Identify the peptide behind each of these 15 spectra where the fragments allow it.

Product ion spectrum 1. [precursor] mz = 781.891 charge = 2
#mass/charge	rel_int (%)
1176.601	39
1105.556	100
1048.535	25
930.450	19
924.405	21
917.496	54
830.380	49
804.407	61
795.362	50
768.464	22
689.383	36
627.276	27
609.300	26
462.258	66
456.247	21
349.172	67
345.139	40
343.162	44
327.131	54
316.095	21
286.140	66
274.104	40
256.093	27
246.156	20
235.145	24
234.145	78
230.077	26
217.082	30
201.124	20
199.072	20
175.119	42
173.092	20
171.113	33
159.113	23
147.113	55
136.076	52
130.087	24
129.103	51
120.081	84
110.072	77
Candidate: IGN[Deamidated]TAGMIDNIIDSK
Match confidence: 0.99
Backbone bonds with an ion: 12 of 14
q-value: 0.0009
Neutral mass: 1561.767 Da
Identified fragments: 129.103 (y(1)-H2O), 130.087 (y(1)-NH3), 147.113 (y(1)), 171.113 (b(2)), 173.092 (int TA), 199.072 (int N[Deamidated]T-H2O), 217.082 (int N[Deamidated]T), 230.077 (int DN), 234.145 (y(2)), 256.093 (int GN[Deamidated]T-H2O), 274.104 (int GN[Deamidated]T), 286.140 (b(3)), 343.162 (int IDN), 345.139 (int GN[Deamidated]TA), 349.172 (y(3)), 456.247 (int IDNI), 462.258 (y(4)), 689.383 (y(6)), 804.407 (y(7)), 917.496 (y(8)), 1048.535 (y(9)), 1105.556 (y(10)), 1176.601 (y(11))

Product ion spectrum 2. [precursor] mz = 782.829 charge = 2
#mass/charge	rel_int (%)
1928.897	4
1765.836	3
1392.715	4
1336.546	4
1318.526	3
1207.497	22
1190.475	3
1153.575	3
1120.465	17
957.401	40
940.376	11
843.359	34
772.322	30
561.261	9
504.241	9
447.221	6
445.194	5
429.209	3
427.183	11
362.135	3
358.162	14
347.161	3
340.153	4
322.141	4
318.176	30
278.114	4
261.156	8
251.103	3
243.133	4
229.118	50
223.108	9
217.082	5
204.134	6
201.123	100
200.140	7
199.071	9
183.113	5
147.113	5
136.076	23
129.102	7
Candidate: DLESYNAN[Ammonia-loss]GGGGEGGGK
Match confidence: 0.70
Runners-up: anything else (prob. 0.30)
Neutral mass: 1563.643 Da
Identified fragments: 129.102 (y(1)-H2O), 136.076 (imm(Y)), 147.113 (y(1)), 199.071 (int ES-H2O), 201.123 (a(2)), 204.134 (y(2)), 217.082 (int ES), 223.108 (int SY-CO), 229.118 (b(2)), 243.133 (int LE), 251.103 (int SY), 261.156 (y(3)), 278.114 (int YN), 318.176 (y(4)), 340.153 (b(3)-H2O), 358.162 (b(3)), 427.183 (b(4)-H2O), 429.209 (y(5)-H2O), 445.194 (b(4)), 447.221 (y(5)), 504.241 (y(6)), 561.261 (y(7)), 772.322 (y(10)), 843.359 (y(11)), 940.376 (y(12)-NH3), 957.401 (y(12)), 1120.465 (y(13)), 1190.475 (y(14)-NH3), 1207.497 (y(14)), 1318.526 (y(15)-H2O), 1336.546 (y(15))

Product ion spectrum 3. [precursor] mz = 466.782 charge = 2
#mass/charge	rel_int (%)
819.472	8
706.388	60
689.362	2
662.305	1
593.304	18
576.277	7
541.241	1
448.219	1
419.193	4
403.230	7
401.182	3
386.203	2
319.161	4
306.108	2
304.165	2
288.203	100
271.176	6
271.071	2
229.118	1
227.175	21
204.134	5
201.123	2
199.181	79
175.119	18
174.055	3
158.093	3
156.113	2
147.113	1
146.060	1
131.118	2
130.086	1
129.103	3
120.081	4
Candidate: LIIW[Trp->Kynurenin]DIR
Match confidence: 0.85
Runners-up: anything else (prob. 0.15)
Backbone bonds with an ion: 6 of 6
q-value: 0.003
Neutral mass: 931.549 Da
Identified fragments: 158.093 (y(1)-NH3), 175.119 (y(1)), 199.181 (a(2)), 201.123 (int DI-CO), 227.175 (b(2)), 229.118 (int DI), 271.176 (y(2)-NH3), 288.203 (y(2)), 304.165 (int IW[Trp->Kynurenin]), 306.108 (int W[Trp->Kynurenin]D), 386.203 (y(3)-NH3), 403.230 (y(3)), 419.193 (int IW[Trp->Kynurenin]D), 576.277 (y(4)-NH3), 593.304 (y(4)), 689.362 (y(5)-NH3), 706.388 (y(5)), 819.472 (y(6))

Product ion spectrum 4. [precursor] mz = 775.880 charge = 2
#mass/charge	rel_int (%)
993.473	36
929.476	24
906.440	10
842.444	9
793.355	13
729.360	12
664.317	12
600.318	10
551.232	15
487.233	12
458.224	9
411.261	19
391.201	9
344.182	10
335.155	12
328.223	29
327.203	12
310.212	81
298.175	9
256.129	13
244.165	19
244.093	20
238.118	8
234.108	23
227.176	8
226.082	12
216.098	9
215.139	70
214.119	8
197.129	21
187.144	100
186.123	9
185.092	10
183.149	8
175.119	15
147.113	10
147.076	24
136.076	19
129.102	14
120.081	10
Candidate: TLENVSLEIC[Carbamidomethyl]M[Oxidation]PK picked at isotope +1
Match confidence: 0.85
Runners-up: anything else (prob. 0.15)
Backbone bonds with an ion: 11 of 12
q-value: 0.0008
Neutral mass: 1549.745 Da (M+1 peak)
Identified fragments: 129.102 (y(1)-H2O), 147.113 (y(1)), 186.123 (int NV-CO), 187.144 (a(2)), 197.129 (b(2)-H2O), 214.119 (int NV), 215.139 (b(2)), 216.098 (int EN-CO), 226.082 (int EN-H2O), 244.093 (int EN), 244.165 (y(2)), 327.203 (y(3)-CH4SO), 344.182 (b(3)), 391.201 (y(3)), 458.224 (b(4)), 487.233 (y(4)-CH4SO), 551.232 (y(4)), 600.318 (y(5)-CH4SO), 664.317 (y(5)), 729.360 (y(6)-CH4SO), 793.355 (y(6)), 842.444 (y(7)-CH4SO), 906.440 (y(7)), 929.476 (y(8)-CH4SO), 993.473 (y(8))

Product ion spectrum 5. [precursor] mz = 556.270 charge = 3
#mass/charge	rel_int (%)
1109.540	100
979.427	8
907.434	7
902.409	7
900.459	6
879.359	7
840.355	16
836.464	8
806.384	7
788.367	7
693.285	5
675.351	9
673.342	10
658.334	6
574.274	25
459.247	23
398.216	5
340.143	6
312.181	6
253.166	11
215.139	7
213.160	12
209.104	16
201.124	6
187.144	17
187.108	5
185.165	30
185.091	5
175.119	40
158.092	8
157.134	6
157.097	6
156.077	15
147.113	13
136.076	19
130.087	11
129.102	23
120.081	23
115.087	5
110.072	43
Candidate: LPGHNGSVNDVDFHR picked at isotope +3
Match confidence: 0.60
Runners-up: LPGHN[Deamidated]GSVNDVDFHR picked at isotope +2 (prob. 0.40)
Deamidation and a 13C precursor both add about 1 Da.
Neutral mass: 1665.788 Da (M+3 peak)
Identified fragments for the leading candidate: 110.072 (imm(H)), 120.081 (imm(F)), 158.092 (y(1)-NH3), 175.119 (y(1)), 312.181 (y(2)), 459.247 (y(3)), 574.274 (y(4)), 673.342 (y(5)), 788.367 (y(6)), 902.409 (y(7))

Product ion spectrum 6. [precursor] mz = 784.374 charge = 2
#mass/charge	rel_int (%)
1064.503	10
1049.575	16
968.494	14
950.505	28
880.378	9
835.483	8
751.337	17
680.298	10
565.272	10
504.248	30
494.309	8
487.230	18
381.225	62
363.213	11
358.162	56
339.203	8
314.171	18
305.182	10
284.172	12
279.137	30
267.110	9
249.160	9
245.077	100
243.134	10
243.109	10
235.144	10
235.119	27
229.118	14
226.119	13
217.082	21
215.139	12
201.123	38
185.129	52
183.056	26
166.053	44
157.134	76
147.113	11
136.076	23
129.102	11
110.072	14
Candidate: ALEADVQAHEPQLM[Oxidation]
Match confidence: 0.55
Runners-up: anything else (prob. 0.45)
Neutral mass: 1566.733 Da
Identified fragments: 110.072 (imm(H)), 157.134 (a(2)), 166.053 (y(1)), 185.129 (b(2)), 215.139 (y(2)-CH4SO), 279.137 (y(2)), 314.171 (b(3)), 339.203 (int PQL), 504.248 (y(4)), 1064.503 (b(10))

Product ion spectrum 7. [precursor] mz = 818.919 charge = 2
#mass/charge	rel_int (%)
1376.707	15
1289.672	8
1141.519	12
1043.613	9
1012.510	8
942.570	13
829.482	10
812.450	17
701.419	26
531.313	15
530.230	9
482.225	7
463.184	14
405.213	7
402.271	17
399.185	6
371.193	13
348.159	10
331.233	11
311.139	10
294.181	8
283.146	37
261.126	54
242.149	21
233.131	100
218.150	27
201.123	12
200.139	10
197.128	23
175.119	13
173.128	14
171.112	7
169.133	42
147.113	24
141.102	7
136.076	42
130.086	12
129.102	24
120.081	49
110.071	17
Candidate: M[Oxidation]LSDMTLQGIEAIAK
Match confidence: 0.99
Backbone bonds with an ion: 12 of 14
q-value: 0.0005
Neutral mass: 1635.823 Da
Identified fragments: 129.102 (y(1)-H2O), 130.086 (y(1)-NH3), 147.113 (y(1)), 171.112 (int GI), 197.128 (b(2)-CH4SO), 200.139 (y(2)-H2O), 201.123 (y(2)-NH3), 218.150 (y(2)), 233.131 (a(2)), 242.149 (int LQ), 261.126 (b(2)), 331.233 (y(3)), 348.159 (b(3)), 371.193 (int GIEA), 399.185 (b(4)-CH4SO), 402.271 (y(4)), 463.184 (b(4)), 530.230 (b(5)-CH4SO), 531.313 (y(5)), 701.419 (y(7)), 812.450 (y(8)-NH3), 829.482 (y(8)), 942.570 (y(9)), 1043.613 (y(10)), 1289.672 (y(12)), 1376.707 (y(13))

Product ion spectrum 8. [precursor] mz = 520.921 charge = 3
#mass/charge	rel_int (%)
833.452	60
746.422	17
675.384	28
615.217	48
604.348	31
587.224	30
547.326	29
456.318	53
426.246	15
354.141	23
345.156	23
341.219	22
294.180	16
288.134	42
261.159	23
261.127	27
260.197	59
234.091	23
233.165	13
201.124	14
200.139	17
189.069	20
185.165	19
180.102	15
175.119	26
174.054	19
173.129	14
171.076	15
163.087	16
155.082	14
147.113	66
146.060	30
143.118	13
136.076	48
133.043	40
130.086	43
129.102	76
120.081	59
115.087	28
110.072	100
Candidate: C[Carbamidomethyl]TTDHISAAGPW[Trp->Kynurenin]LK
Match confidence: 0.90
Backbone bonds with an ion: 8 of 13
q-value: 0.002
Neutral mass: 1559.741 Da
Identified fragments: 110.072 (imm(H)), 129.102 (y(1)-H2O), 130.086 (y(1)-NH3), 133.043 (a(1)), 147.113 (y(1)), 155.082 (int GP), 173.129 (int IS-CO), 201.124 (int IS), 234.091 (a(2)), 260.197 (y(2)), 288.134 (int PW[Trp->Kynurenin]), 345.156 (int GPW[Trp->Kynurenin]), 354.141 (int TDH), 547.326 (y(4)), 587.224 (a(5)), 604.348 (y(5)), 615.217 (b(5)), 675.384 (y(6)), 746.422 (y(7)), 833.452 (y(8))

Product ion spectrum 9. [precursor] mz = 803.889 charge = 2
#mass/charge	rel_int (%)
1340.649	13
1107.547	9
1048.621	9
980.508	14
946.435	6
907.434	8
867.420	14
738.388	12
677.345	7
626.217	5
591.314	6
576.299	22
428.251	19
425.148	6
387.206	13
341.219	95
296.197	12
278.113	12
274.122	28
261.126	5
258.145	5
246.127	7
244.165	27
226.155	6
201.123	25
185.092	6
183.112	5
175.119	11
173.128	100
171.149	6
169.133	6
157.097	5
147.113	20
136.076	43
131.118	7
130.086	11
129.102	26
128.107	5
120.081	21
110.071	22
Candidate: TVGGYM[Oxidation]LEFYSPPK picked at isotope +2
Match confidence: 0.99
Backbone bonds with an ion: 10 of 13
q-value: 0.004
Neutral mass: 1605.763 Da (M+2 peak)
Identified fragments: 120.081 (imm(F)), 129.102 (y(1)-H2O), 130.086 (y(1)-NH3), 136.076 (imm(Y)), 147.113 (y(1)), 157.097 (int VG), 173.128 (a(2)), 183.112 (b(2)-H2O), 185.092 (int SP), 201.123 (b(2)), 226.155 (y(2)-H2O), 244.165 (y(2)), 258.145 (b(3)), 261.126 (int M[Oxidation]L), 278.113 (int GGY), 341.219 (y(3)), 425.148 (int GGYM[Oxidation]), 428.251 (y(4)), 591.314 (y(5)), 738.388 (y(6)), 867.420 (y(7)), 980.508 (y(8)), 1340.649 (y(12)-CH4SO)

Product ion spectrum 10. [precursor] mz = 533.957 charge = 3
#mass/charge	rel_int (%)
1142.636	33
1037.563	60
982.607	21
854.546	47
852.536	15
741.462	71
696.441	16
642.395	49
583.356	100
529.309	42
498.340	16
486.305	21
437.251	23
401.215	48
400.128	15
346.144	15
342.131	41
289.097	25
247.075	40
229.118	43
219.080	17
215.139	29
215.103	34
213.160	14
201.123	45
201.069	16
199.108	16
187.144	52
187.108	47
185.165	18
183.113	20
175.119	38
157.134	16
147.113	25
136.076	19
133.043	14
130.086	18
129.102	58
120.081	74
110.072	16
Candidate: IDVEC[Carbamidomethyl]QIVIKPER picked at isotope +1
Match confidence: 0.99
Backbone bonds with an ion: 9 of 12
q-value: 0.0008
Neutral mass: 1598.849 Da (M+1 peak)
Identified fragments: 133.043 (imm(C(cam))), 175.119 (y(1)), 201.123 (a(2)), 229.118 (b(2)), 401.215 (y(3)), 529.309 (y(4)), 642.395 (y(5)), 741.462 (y(6)), 854.546 (y(7)), 982.607 (y(8)), 1142.636 (y(9))

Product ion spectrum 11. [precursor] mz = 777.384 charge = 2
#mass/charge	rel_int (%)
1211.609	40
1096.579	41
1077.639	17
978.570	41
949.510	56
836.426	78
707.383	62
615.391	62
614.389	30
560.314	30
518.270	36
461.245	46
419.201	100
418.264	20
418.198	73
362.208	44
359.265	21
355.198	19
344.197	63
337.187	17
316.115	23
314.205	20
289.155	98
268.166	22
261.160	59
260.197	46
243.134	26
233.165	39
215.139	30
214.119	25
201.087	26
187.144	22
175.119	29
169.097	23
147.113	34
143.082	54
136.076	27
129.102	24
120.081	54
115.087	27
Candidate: AAAEDFLEFVTANR
Match confidence: 0.99
Backbone bonds with an ion: 10 of 13
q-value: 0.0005
Neutral mass: 1552.753 Da
Identified fragments: 115.087 (a(2)), 120.081 (imm(F)), 143.082 (b(2)), 175.119 (y(1)), 214.119 (b(3)), 316.115 (int AED), 461.245 (y(4)), 560.314 (y(5)), 707.383 (y(6)), 836.426 (y(7)), 949.510 (y(8)), 1096.579 (y(9)), 1211.609 (y(10))

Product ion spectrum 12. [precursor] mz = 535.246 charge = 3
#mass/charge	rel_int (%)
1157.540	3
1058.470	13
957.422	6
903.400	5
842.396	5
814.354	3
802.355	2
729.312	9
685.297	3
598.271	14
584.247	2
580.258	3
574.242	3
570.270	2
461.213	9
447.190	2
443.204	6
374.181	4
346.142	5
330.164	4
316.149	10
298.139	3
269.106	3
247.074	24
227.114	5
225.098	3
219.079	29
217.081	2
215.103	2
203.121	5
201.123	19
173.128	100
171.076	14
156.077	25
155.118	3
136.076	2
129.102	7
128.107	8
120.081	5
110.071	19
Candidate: TVDMVTDIMHSFAH
Match confidence: 0.99
Backbone bonds with an ion: 12 of 13
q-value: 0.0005
Neutral mass: 1602.716 Da
Identified fragments: 110.071 (imm(H)), 120.081 (imm(F)), 156.077 (y(1)), 173.128 (a(2)), 201.123 (b(2)), 215.103 (int VD), 217.081 (int TD), 219.079 (int DM-CO), 225.098 (int HS), 227.114 (y(2)), 247.074 (int DM), 269.106 (int MH), 298.139 (b(3)-H2O), 316.149 (b(3)), 330.164 (int TDI), 346.142 (int VDM), 374.181 (y(3)), 443.204 (y(4)-H2O), 447.190 (b(4)), 461.213 (y(4)), 570.270 (y(10)-H2O++), 580.258 (y(5)-H2O), 598.271 (y(5)), 729.312 (y(6)), 842.396 (y(7)), 957.422 (y(8)), 1058.470 (y(9)), 1157.540 (y(10))

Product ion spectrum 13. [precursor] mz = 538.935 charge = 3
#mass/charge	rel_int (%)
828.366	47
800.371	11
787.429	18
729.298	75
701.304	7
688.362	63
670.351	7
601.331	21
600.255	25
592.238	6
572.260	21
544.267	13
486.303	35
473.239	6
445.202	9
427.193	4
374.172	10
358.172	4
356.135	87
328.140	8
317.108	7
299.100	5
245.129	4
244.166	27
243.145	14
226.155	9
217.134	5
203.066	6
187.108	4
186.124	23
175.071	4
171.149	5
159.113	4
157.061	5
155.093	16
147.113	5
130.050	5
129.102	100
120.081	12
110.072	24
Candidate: HW[Dioxidation]PFEVVSDGGKPK
Match confidence: 0.90
Backbone bonds with an ion: 9 of 13
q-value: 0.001
Neutral mass: 1613.783 Da
Identified fragments: 110.072 (imm(H)), 120.081 (imm(F)), 129.102 (y(1)-H2O), 147.113 (y(1)), 159.113 (int VS-CO), 175.071 (int SD-CO), 186.124 (int GK), 187.108 (int VS), 203.066 (int SD), 217.134 (int PF-CO), 226.155 (y(2)-H2O), 243.145 (int GGK), 244.166 (y(2)), 245.129 (int PF), 317.108 (int SDGG), 328.140 (a(2)), 356.135 (b(2)), 358.172 (int DGGK), 374.172 (int PFE), 473.239 (int PFEV), 486.303 (y(5)), 572.260 (a(4)), 592.238 (int W[Dioxidation]PFE), 600.255 (b(4)), 601.331 (y(6)), 670.351 (y(7)-H2O), 688.362 (y(7)), 701.304 (a(5)), 729.298 (b(5)), 787.429 (y(8)), 800.371 (a(6)), 828.366 (b(6))

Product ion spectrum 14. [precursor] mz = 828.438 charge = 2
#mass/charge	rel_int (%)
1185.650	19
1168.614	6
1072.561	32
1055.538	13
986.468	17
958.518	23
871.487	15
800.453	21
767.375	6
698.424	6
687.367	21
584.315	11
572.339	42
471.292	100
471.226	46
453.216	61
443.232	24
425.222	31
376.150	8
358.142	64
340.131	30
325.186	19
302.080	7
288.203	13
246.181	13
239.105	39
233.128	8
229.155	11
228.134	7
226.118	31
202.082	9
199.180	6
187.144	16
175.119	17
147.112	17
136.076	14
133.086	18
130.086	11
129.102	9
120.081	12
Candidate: C[Pyro-carbamidomethyl]LTILNSALDTPQVK
Match confidence: 0.70
Runners-up: anything else (prob. 0.30)
Neutral mass: 1654.861 Da
Identified fragments: 129.102 (y(1)-H2O), 130.086 (y(1)-NH3), 147.112 (y(1)), 202.082 (int NS), 226.118 (int PQ), 228.134 (int LN), 229.155 (y(2)-NH3), 246.181 (y(2)), 325.186 (int PQV), 340.131 (b(3)-H2O), 358.142 (b(3)), 443.232 (a(4)), 453.216 (b(4)-H2O), 471.226 (b(4)), 471.292 (y(4)), 572.339 (y(5)), 584.315 (b(5)), 687.367 (y(6)), 767.375 (b(7)-H2O), 800.453 (y(7)), 871.487 (y(8)), 958.518 (y(9)), 1055.538 (y(10)-NH3), 1072.561 (y(10)), 1168.614 (y(11)-NH3), 1185.650 (y(11))

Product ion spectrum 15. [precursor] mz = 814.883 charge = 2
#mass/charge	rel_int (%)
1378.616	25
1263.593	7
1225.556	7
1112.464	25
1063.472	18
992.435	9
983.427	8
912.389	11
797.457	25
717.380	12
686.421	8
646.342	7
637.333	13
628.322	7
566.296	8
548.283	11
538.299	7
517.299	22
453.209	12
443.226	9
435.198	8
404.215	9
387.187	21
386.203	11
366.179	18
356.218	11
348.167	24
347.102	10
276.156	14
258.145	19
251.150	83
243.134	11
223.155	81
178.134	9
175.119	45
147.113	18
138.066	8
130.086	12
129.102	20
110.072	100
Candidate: HLDSIAC[Carbamidomethyl]DAELQEK
Match confidence: 0.99
Backbone bonds with an ion: 11 of 13
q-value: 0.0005
Neutral mass: 1627.751 Da
Identified fragments: 110.072 (imm(H)), 129.102 (y(1)-H2O), 130.086 (y(1)-NH3), 147.113 (y(1)), 223.155 (a(2)), 243.134 (int EL), 251.150 (b(2)), 258.145 (y(2)-H2O), 276.156 (y(2)), 347.102 (int AC[Carbamidomethyl]D), 348.167 (b(3)-H2O), 366.179 (b(3)), 386.203 (y(3)-H2O), 387.187 (y(3)-NH3), 404.215 (y(3)), 435.198 (b(4)-H2O), 453.209 (b(4)), 517.299 (y(4)), 538.299 (a(5)), 548.283 (b(5)-H2O), 566.296 (b(5)), 637.333 (b(6)), 646.342 (y(5)), 717.380 (y(6)), 912.389 (b(8)), 983.427 (b(9)), 992.435 (y(8)), 1063.472 (y(9)), 1112.464 (b(10)), 1225.556 (b(11)), 1263.593 (y(11)), 1378.616 (y(12))

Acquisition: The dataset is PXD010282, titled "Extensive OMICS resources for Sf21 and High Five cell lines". The study covers Spodoptera frugiperda and Trichoplusia ni. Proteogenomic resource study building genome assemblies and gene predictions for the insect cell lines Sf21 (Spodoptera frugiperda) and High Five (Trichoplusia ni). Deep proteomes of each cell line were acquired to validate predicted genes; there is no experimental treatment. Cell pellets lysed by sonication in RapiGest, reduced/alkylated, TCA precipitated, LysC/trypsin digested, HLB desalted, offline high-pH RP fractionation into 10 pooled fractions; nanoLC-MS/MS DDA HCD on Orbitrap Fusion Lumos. Proteins were proteolysed with trypsin. Where isotope peaks gave a fragment's charge, it was converted to its singly charged m/z.